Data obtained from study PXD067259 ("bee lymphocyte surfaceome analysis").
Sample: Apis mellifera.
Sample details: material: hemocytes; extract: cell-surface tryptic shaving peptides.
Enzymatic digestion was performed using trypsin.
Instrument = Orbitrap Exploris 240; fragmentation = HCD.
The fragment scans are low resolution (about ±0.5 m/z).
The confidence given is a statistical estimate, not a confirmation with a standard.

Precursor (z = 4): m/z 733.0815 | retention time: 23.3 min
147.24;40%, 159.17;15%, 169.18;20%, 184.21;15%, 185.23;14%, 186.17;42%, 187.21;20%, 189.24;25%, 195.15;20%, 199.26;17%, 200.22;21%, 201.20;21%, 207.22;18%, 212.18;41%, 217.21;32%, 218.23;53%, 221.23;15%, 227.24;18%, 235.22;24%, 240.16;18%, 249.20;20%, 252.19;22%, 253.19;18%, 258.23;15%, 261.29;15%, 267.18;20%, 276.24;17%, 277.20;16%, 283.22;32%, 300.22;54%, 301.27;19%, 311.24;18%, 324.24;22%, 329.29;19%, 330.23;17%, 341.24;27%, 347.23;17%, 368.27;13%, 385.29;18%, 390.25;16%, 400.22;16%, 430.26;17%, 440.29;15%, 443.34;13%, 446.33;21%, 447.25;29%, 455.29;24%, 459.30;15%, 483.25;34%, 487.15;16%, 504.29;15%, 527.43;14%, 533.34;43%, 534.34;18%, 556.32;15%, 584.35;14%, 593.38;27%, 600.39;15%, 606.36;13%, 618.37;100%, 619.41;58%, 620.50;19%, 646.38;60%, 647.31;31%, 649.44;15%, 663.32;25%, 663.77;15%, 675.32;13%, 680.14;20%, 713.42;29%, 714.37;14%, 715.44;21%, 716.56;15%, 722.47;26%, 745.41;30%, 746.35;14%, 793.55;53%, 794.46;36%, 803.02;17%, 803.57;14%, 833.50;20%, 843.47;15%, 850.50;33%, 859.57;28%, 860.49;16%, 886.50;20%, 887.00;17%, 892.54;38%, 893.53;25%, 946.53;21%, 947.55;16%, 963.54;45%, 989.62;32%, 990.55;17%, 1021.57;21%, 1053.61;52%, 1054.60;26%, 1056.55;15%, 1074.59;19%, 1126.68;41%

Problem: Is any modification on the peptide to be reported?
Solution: None.

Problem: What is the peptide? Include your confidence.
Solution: SEEHYVNSQHNPAYDHEVFLGEEAK
Certainty: near certain

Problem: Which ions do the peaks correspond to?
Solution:
* 646.38 = b5 or y6
* 793.55 = y7
* 218.23 = y2
* 533.34 = y5
* 147.24 = y1
* 892.54 = y8
* 483.25 = b4
* 217.21 = b2
* 745.41 = b6
* 893.53 = y8 isotope
* 455.29 = a4
* 200.22 = y2-H2O
* 1021.57 = y9
* 886.50 = b15^2+
* 329.29 = y3-H2O
* 1074.59 = b9
* 534.34 = y5 isotope
* 430.26 = b7^2+
* 347.23 = y3
* 803.02 = y14^2+
* 459.30 = y4-NH3
* 1056.55 = b9-H2O
* 746.35 = b6 isotope
* 606.36 = b10^2+

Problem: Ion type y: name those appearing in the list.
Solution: y1, y2, y3, y5, y7, y8, y9 and y14.

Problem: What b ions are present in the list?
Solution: b2, b4, b6, b7, b9, b10 and b15.

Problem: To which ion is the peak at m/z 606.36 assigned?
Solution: The ion observed at m/z 606.36 is b10^2+. It represents the first 10 residues (SEEHYVNSQH), charge 2+.

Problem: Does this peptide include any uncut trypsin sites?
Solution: Missed cleavages: none.